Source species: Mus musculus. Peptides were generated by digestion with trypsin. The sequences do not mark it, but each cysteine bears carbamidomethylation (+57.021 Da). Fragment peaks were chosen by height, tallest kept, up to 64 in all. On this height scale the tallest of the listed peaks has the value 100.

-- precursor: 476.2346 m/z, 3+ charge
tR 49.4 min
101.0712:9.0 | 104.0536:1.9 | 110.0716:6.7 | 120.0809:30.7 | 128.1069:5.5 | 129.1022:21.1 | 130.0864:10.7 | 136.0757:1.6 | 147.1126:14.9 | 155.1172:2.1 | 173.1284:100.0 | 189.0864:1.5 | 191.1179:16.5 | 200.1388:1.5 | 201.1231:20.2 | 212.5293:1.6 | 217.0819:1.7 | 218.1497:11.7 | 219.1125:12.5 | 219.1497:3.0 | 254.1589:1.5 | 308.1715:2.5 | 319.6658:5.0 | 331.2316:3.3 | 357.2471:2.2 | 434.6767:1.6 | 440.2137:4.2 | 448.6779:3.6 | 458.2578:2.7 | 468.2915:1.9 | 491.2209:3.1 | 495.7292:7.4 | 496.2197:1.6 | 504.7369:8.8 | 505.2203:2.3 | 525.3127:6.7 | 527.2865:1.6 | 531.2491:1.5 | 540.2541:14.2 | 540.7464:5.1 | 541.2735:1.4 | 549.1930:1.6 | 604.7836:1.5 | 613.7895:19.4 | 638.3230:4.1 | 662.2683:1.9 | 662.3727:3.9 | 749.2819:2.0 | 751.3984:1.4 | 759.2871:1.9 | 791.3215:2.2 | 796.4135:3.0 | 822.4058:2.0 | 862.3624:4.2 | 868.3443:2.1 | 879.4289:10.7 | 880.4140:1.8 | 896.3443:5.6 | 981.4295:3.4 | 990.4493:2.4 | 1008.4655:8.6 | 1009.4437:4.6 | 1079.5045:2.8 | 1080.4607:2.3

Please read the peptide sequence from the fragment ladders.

Taking the precursor at m/z 476.2346 with its charge of 3+, we get a neutral mass of 1425.682 Da.

y series | from C-terminus | start H2O + H+ (19.018):
y1 147.1126: +128.0948 = K
y2 218.1497: +71.0371 = A
y3 331.2316: +113.0819 = L/I
y4 468.2915: +137.0599 = H
y5 525.3127: +57.0212 = G
y6 662.3727: +137.0600 = H
y7 822.4058: +160.0331 = C(+57.02)
y8 879.4289: +57.0231 = G
y9 1008.4655: +129.0366 = E
y10 1079.5045: +71.0390 = A
The gap from the last y ion to the whole peptide (MH+) is 347.18, which corresponds to an open gap

Partial sequence: {347.18}AEGCHGHLAK. L = Leu or Ile.

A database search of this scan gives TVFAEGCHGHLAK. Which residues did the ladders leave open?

347.18 = TVF (calculated 347.185)
Peptide mass: 1425.682 Da (calculated).

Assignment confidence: very strong, 99%
Fragment annotation: H immonium 110.0716, F immonium 120.0809, y1-H2O 129.1022, y1-NH3 130.0864, y1 147.1126, a2 173.1284, int. FA-CO 191.1179, y2-H2O 200.1388, b2 201.1231, y2 218.1497, int. FA 219.1125, int. GHL 308.1715, y3 331.2316, y8²⁺ 440.2137, y4 468.2915, y9-H2O²⁺ 495.7292, y9-NH3²⁺ 496.2197, y9²⁺ 504.7369, y5 525.3127, y10-H2O²⁺ 531.2491, y10²⁺ 540.2541, y11-H2O²⁺ 604.7836, y11²⁺ 613.7895, y6 662.3727, y7 822.4058, y8 879.4289, y9-H2O 990.4493, y9 1008.4655, y10 1079.5045